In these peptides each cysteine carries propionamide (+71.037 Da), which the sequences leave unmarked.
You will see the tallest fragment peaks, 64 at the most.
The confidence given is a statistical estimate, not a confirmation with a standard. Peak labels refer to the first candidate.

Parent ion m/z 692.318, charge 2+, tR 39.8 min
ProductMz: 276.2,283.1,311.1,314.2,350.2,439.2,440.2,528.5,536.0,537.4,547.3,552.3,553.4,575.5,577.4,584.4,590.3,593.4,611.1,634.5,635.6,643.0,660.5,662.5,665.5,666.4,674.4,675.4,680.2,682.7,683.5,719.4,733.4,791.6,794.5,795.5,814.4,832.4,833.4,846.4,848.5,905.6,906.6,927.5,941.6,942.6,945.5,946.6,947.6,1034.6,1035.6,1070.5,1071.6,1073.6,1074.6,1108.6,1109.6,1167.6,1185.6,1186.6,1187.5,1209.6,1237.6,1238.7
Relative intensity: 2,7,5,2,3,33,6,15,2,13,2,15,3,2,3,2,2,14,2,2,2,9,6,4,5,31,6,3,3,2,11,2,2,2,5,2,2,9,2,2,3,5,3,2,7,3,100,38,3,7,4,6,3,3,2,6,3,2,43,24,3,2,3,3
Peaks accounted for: 283.1 [a2], 311.1 [b2], 439.2 [b3], 440.2 [b3 isotope], 528.5 [y10-H2O++], 537.4 [y10++], 547.3 [y5], 593.4 [b5], 662.5 [y6], 683.5 [p-H2O++], 848.5 [y8], 927.5 [y9-H2O], 945.5 [y9], 946.6 [y9 isotope], 1073.6 [y10], 1074.6 [y10 isotope], 1209.6 [b11]
Proposed peptides:
  FYQPGEDMAAVR: 0.95
Mods: none | Molecular formula: C61H90N16O19S | Matched intensity: 50% | Bonds covered: 7 of 11 | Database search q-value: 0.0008 | Observed mass: 1382.621 Da | Residues whose order the peaks leave open: F1-Y2, M8-V11

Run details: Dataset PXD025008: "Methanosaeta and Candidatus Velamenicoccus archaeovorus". Conditions of this sample: run type: fraction series; organism: Methanosaeta and Candidatus Velamenicoccus archaeovorus (enrichment culture); material: cells; medium: methanogenic medium with limonene as carbon source; extract: 10 000 S pellet (10kS cells); fraction: gel slice 02. The digestion used trypsin. Acquisition: CID on LTQ Orbitrap Velos. Fragment masses are of low resolution, good to about 0.5 m/z.